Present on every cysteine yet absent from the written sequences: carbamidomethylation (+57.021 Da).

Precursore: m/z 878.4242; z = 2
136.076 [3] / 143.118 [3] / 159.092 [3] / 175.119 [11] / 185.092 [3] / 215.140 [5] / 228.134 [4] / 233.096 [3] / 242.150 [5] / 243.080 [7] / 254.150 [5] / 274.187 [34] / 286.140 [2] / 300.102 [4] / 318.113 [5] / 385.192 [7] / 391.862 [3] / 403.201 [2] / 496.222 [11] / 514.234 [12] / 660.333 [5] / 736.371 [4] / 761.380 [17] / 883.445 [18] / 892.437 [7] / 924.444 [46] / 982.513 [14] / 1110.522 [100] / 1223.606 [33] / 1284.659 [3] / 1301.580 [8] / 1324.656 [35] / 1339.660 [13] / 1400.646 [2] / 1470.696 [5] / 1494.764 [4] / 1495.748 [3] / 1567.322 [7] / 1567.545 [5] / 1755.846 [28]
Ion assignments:
175.119  y1
274.187  y2
736.371  y6
883.445  y7
982.513  y8
1339.660  y11
1470.696  y12
286.140  b3
1755.846  precursor
136.076  immonium Y
Candidates:
1. DGIMDLEVFNYNAVR, 0.95
Molecular formula: C77H118N20O25S
Precursor error: +2.3 ppm
Share of listed intensity explained: 27%
Backbone bonds with an ion: 7 of 14
Likely co-fragmented peptide: EMGLTIWYTAAEDVR (2+), giving b3 318.113, y6 660.333, y7 761.380, y8 924.444, y9 1110.522, y10 1223.606, y11 1324.656, y13 1494.764

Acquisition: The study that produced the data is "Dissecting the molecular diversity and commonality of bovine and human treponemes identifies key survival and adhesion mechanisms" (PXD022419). Recorded for this sample: organism: Treponema phagedenis; material: cell pellet. The peptides come from proteins digested with trypsin. Spectra from Q Exactive.